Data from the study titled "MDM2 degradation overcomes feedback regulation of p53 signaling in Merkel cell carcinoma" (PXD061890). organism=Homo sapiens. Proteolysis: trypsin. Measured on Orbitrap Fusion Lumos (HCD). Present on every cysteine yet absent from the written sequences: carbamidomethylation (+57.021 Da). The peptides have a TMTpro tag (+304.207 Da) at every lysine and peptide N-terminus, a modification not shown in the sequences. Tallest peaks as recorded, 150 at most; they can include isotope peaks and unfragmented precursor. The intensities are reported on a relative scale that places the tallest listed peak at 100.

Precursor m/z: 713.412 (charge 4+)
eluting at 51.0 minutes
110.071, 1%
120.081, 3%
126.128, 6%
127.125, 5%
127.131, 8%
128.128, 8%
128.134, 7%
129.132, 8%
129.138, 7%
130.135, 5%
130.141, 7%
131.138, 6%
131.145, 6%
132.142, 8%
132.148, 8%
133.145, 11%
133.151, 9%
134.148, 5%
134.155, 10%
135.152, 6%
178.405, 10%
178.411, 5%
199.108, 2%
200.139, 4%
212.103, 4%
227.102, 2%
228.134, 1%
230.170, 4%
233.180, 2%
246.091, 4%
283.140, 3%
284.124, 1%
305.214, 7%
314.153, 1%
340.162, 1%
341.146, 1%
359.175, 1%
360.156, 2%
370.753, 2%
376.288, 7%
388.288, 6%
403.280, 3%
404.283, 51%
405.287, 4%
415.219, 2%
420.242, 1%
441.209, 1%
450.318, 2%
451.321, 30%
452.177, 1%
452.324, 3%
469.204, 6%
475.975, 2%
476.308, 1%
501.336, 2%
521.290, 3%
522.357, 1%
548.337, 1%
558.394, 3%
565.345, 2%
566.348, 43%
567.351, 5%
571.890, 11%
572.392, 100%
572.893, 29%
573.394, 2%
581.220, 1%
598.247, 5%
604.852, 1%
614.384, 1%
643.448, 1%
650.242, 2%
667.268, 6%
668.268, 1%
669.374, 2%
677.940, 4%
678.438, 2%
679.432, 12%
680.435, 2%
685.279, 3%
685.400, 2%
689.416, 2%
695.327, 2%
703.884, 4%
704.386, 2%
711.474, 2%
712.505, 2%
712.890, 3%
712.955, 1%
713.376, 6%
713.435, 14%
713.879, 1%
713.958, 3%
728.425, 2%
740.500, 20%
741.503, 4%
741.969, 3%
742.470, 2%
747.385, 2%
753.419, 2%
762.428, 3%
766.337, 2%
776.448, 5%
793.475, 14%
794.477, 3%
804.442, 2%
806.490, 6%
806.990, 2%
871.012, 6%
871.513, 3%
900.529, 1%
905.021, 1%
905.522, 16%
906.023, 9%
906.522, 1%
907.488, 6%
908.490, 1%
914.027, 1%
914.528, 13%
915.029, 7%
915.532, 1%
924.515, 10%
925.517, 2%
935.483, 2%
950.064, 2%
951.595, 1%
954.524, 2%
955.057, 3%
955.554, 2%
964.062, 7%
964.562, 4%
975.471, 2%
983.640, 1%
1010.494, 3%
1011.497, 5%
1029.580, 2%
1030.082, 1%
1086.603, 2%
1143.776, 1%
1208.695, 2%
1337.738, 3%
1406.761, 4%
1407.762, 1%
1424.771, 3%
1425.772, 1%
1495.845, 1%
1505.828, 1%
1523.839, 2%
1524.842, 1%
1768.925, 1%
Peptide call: VPPIKPNAGEESVMNLDK (very strong)
Molecular formula: C108[13C]21H215N25[15N]6O37S; Calculated mass: 2849.6143 Da; Share of listed intensity explained: 77%; From protein: Succinate dehydrogenase [ubiquinone] flavoprotein subunit, mitochondrial (SDHA, P31040); Location: 481-498; Organism: Homo sapiens; Residues the ladder does not order: P3-I4, P6-N7, A8-G9
Ions assigned: 572.392: b5++; 404.283: b1; 566.348: y2; 451.321: y1; 572.893: b5++ isotope; 740.500: internal PPIK; 905.522: b12-H2O++; 793.475: y4; 914.528: b12++; 679.432: y3; 133.145: tag reporter; 924.515: y5; 134.155: tag reporter; 906.023: b12-H2O++ isotope; 133.151: tag reporter; 132.148: tag reporter; 127.131: tag reporter; 132.142: tag reporter; 129.132: tag reporter; 128.128: tag reporter; 305.214: whole tag; 915.029: b12++ isotope; 130.141: tag reporter; 128.134: tag reporter; 964.062: b13++; 129.138: tag reporter; 376.288: a1; 135.152: tag reporter; 126.128: tag reporter; 907.488: y5-NH3; 131.145: tag reporter; 469.204: internal PNAGE; 806.490: b10++; 131.138: tag reporter; 871.012: b11++; 127.125: tag reporter; 134.148: tag reporter; 776.448: y4-NH3; 567.351: y2 isotope; 130.135: tag reporter; 598.247: internal PNAGEE; 741.503: internal PPIK isotope; 405.287: b1 isotope; 677.940: b7++; 246.091: internal MN; 964.562: b13++ isotope; 212.103: internal PN; 200.139: internal NL-CO; 955.057: b13-H2O++; 452.324: y1 isotope; 283.140: internal PNA; 741.969: b9++; 871.513: b11++ isotope; 794.477: y4 isotope; 955.554: b13-H2O++ isotope; 680.435: y3 isotope; 925.517: y5 isotope; 711.474: b4; 806.990: b10++ isotope; 573.394: b5++ 2nd isotope; 501.336: b2; 678.438: b7++ isotope; 1029.580: b14++; 742.470: b9++ isotope; 1086.603: b15++; 1030.082: b14++ isotope; 908.490: y5-NH3 isotope; 906.522: b12-H2O++ 2nd isotope; 1143.776: b5; 228.134: internal NL; 340.162: internal PNAG; 951.595: internal PPIKPN; 548.337: y2-H2O; 359.175: internal MNL; 915.532: b12++ 2nd isotope; 643.448: internal PIK